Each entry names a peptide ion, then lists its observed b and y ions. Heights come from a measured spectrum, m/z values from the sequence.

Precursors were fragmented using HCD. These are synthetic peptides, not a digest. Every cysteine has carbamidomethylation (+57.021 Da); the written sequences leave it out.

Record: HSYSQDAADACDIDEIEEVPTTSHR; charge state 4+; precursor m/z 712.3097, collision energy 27
175.119	3	y1+
225.098	2	b2+
302.130	2	b5++
349.683	16	y6++
359.643	27	b6++
388.162	6	b3+
395.162	33	b7++
399.210	6	y3+
430.680	14	b8++
475.194	7	b4+
488.194	10	b9++
500.258	4	y4+
523.712	6	b10++
528.259	2	y9++
584.801	1	y10++
600.940	5	y15+++
603.252	9	b5+
624.620	2	y16+++
649.323	2	y11++
686.641	1	y18+++
698.358	100	y6+
706.836	17	y12++
718.279	57	b6+
763.378	14	y13++
789.316	39	b7+
797.426	12	y7+
820.892	24	y14++
860.353	16	b8+
900.907	44	y15++
926.469	13	y8+
936.426	27	y16++
975.380	21	b9+
993.939	38	y17++
1029.458	25	y18++
1046.417	10	b10+
1055.512	19	y9+
1122.490	3	y20++
1168.596	9	y10+
1297.638	4	y11+
1321.475	2	b12+
1412.665	5	y12+

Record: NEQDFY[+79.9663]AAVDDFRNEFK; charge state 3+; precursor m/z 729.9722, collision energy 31
147.113	54	y1+
244.093	76	b2+
294.181	71	y2+
372.151	18	b3+
420.722	16	y6++
585.283	18	y9++
620.801	45	y10++
656.320	89	y11++
777.835	56	y12++
840.436	41	y6+
851.369	65	y13++
908.883	100	y14++
955.463	41	y7+
1070.490	51	y8+
1169.559	41	y9+
1240.596	18	y10+
1311.633	18	y11+

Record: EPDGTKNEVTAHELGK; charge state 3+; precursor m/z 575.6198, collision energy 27
147.113	12	y1+
204.134	12	y2+
292.164	15	y5++
317.218	9	y3+
327.682	9	y6++
378.206	32	y7++
427.740	15	y8++
446.261	12	y4+
549.283	6	y10++
583.320	32	y5+
613.330	9	y11++
654.357	35	y6+
692.365	12	y13++
749.878	18	y14++
755.405	100	y7+
789.873	15	b15++
854.473	9	y8+
983.516	3	y9+